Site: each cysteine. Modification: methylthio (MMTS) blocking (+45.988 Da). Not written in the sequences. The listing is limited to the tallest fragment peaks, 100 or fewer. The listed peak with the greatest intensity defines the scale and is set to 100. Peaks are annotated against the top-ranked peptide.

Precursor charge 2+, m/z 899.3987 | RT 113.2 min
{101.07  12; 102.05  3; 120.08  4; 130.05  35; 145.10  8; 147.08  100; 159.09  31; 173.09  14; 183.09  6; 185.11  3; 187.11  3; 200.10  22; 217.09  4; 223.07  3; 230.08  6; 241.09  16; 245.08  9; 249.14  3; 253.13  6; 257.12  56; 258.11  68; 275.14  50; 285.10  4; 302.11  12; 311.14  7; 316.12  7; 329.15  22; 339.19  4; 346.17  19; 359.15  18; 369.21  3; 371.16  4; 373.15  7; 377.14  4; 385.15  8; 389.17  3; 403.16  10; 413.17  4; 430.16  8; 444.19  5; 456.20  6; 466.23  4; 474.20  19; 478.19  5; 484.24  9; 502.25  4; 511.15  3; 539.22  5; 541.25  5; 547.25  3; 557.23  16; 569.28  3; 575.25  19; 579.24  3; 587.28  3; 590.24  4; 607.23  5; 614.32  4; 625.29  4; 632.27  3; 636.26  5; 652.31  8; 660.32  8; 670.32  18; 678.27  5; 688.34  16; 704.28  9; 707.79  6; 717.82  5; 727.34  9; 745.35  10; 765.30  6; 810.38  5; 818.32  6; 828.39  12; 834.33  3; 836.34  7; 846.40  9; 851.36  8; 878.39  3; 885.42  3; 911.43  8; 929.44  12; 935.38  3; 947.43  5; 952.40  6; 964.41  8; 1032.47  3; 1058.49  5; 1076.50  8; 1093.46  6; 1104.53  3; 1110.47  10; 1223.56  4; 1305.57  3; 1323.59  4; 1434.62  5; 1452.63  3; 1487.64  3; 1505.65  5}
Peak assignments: 147.08 y1+, 258.11 y2-NH3+, 257.12 y2-H2O+, 275.14 y2+, 130.05 y1-NH3+, 159.09 immonium W, 329.15 y3-NH3+, 200.10 AQ internal, 346.17 y3+, 474.20 b4+, 575.25 b5+, 670.32 b6-H2O+, 557.23 b5-H2O+, 688.34 b6+, 173.09 b2+, 101.07 immonium Q, 302.11 WD internal, 828.39 b8-H2O+, 929.44 b9-H2O+, 403.16 WDT internal, 1110.47 y10+, 745.35 b7+, 704.28 y6+, 846.40 b8+, 727.34 b7-H2O+, 145.10 a2+, 851.36 y7+, 1076.50 b10-H2O+, 385.15 WDT-H2O internal, 430.16 NDEA internal, 952.40 y8+, 478.19 TFND internal, 1434.62 b13-H2O+, 1505.65 b14-H2O+, 1323.59 b12+, 120.08 immonium F, 377.14 FND internal, 1223.56 y11+, 834.33 y7-NH3+, 935.38 y8-NH3+, 1452.63 b13+, 1305.57 b12-H2O+, 547.25 a5+
First choice: TAWDTLGTTFNDEAQQ - 99%
Modified residues: none | Elemental formula: C77H112N20O30 | Mass error: -1.4 ppm | Intensity explained: 70% | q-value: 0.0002 | Observed mass: 1796.783 Da | Stretches of unproven order: T1-A2, W3-D4, N11-D12

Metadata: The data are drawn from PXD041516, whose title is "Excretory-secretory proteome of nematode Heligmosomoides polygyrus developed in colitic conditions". organism=Heligmosomoides polygyrus bakeri. The proteins had been digested by trypsin. Note that the instrument was LTQ Orbitrap Elite.